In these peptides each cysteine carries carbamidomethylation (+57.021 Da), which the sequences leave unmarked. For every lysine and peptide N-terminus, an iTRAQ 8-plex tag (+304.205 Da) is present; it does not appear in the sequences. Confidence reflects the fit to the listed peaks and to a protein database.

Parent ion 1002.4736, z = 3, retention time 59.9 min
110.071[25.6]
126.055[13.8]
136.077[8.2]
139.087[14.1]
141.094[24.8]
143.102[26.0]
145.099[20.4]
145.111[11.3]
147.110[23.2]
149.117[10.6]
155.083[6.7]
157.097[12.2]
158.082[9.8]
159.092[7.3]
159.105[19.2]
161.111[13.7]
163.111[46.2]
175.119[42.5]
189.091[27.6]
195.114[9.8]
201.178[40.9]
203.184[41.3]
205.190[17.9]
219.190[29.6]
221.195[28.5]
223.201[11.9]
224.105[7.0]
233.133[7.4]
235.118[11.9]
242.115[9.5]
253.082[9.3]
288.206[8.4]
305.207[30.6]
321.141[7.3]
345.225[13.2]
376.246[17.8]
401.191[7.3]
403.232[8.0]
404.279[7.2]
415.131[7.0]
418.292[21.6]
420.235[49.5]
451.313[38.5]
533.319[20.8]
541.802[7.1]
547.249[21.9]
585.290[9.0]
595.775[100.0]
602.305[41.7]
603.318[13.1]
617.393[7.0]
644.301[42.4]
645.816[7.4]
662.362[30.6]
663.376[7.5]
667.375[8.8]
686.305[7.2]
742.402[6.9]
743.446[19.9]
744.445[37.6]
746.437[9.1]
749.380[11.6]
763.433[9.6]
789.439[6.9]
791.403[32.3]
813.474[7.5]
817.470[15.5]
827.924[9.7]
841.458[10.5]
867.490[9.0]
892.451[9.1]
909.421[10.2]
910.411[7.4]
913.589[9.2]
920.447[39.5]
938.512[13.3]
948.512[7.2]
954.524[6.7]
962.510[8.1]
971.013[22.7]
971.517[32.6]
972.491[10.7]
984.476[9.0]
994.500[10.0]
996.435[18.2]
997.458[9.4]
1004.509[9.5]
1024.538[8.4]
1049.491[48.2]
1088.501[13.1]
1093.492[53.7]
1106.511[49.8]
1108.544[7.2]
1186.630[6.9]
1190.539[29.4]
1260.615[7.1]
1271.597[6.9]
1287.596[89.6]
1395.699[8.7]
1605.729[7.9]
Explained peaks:
- y1 +R, 175.119
- y5, 602.305
- y6 +F, 749.380
- y7 +C, 909.421
- y8 +S, 996.435
- y9 +P, 1093.492
- y9 2+, 547.249
- y10 +P, 1190.539
- y10 2+, 595.775
- y11 +P, 1287.596
- y11 2+, 644.301
- b1 +D, 420.235
- b2 +L, 533.319
- b3 +E, 662.362
- b4 +E, 791.403
- b5 +E, 920.447
- b6 +E, 1049.491
- b7 +G, 1106.511
- b9 +PG, 1260.615
- b14, 1605.729
- b7-H2O, 1088.501
- int(GP), 155.083
- int(PP), 195.114
- int(PGS-H2O), 224.105
- int(PGS), 242.115
- immonium W, 159.092
Best hit: DLEEEEGPGSGGSGLPPPSCFPGSWR
Chance of being right: 90%
Not ruled out: -
Modified residues: only the fixed ones; Formula: C123[13C]7H193N34[15N]O45S; Theoretical neutral mass: 3004.3816 Da; Precursor error: +5.8 ppm; Matched intensity: 42%

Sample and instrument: Derived from Sus scrofa domesticus. Sample conditions: run type: fraction series; strain: Duroc x Landrace x Large White crossbred; material: longissimus dorsi skeletal muscle; multiplexed diets: control (1.31% lysine), lysine deficiency (0.83% lysine), lysine rescue, pooled reference; fraction: 10. Proteolytic enzyme: trypsin. Acquisition: HCD on Orbitrap Fusion.